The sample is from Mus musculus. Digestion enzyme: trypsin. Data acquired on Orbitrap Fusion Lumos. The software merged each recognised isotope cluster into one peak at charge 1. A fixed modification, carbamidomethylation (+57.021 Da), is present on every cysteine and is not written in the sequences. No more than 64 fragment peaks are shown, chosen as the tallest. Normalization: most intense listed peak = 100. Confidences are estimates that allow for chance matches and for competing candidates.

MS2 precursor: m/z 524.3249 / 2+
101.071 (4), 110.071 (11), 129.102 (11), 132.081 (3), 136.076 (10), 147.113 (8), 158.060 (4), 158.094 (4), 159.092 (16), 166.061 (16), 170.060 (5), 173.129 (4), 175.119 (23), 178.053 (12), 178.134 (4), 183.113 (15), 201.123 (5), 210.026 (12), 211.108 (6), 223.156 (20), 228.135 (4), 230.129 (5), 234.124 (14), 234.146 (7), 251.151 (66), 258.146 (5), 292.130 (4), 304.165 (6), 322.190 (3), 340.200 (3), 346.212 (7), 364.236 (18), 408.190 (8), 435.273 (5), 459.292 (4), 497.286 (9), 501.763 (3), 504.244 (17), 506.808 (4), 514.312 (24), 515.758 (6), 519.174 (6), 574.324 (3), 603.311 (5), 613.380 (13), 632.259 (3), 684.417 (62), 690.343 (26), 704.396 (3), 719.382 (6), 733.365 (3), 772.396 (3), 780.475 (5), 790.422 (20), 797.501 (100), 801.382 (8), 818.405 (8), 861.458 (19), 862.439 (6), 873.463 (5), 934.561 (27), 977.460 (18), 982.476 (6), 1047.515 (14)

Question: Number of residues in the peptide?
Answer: It has 9 residues.

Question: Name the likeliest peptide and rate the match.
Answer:
  LHLAVPNKR (99%)

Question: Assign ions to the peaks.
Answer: 175.12 -> y(1) | 514.31 -> y(4) | 613.38 -> y(5) | 684.42 -> y(6) | 797.50 -> y(7) | 934.56 -> y(8) | 251.15 -> b(2) | 364.24 -> b(3) | 435.27 -> b(4) | 158.09 -> y(1)-NH3 | 497.29 -> y(4)-NH3 | 780.48 -> y(7)-NH3 | 223.16 -> a(2) | 322.19 -> HLA internal | 340.20 -> PNK internal | 110.07 -> imm H

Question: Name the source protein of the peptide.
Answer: GTP-binding protein 4 (Gtpbp4, Q99ME9), residues 360 to 368.

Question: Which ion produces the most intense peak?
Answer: m/z 797.501 = y(7); the last 7 residues (LAVPNKR), charge 1+.

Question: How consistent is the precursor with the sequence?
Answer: Theoretical m/z = 524.3247, thus error = +0.3 ppm.

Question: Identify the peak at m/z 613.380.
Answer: For m/z 613.380, the assignment is y(5): the last 5 residues (VPNKR), charge 1+.